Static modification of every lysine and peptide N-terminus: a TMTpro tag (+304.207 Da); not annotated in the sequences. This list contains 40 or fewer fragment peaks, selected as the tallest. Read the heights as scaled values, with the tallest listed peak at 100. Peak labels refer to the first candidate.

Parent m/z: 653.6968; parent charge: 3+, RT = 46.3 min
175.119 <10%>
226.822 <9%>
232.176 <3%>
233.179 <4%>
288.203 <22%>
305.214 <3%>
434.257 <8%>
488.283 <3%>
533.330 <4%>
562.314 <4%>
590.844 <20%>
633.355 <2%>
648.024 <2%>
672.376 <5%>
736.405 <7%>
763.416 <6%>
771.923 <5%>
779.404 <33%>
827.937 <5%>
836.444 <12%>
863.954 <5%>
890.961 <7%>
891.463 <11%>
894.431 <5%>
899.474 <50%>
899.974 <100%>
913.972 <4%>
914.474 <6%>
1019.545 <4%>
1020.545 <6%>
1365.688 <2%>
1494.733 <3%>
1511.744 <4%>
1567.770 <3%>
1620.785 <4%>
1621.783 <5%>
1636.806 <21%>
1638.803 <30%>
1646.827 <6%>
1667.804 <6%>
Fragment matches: 175.119 is y1; 288.203 is y2; 488.283 is y4; 779.404 is y6; 894.431 is y7; 763.416 is y10²⁺; 434.257 is b1; 562.314 is b2; 633.355 is b3; 533.330 is b4²⁺; 590.844 is b5²⁺; 672.376 is b6²⁺; 736.405 is b7²⁺; 771.923 is b8²⁺; 836.444 is b9²⁺; 827.937 is b9-NH3²⁺; 648.024 is precursor-NH3³⁺; 305.214 is tag ion
Hits:
1. EQAKDYQAELR | 0.99
Modified residues: only the fixed ones
Chemical formula: C73[13C]14H141N19[15N]4O27
Theoretical neutral mass: 1958.0718 Da
Explained intensity: 35%
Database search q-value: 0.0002
Measured neutral mass: 1958.069 Da
Residues whose order the peaks leave open: none

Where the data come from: The enzyme used for digestion was trypsin. Which instrument? Orbitrap Fusion Lumos.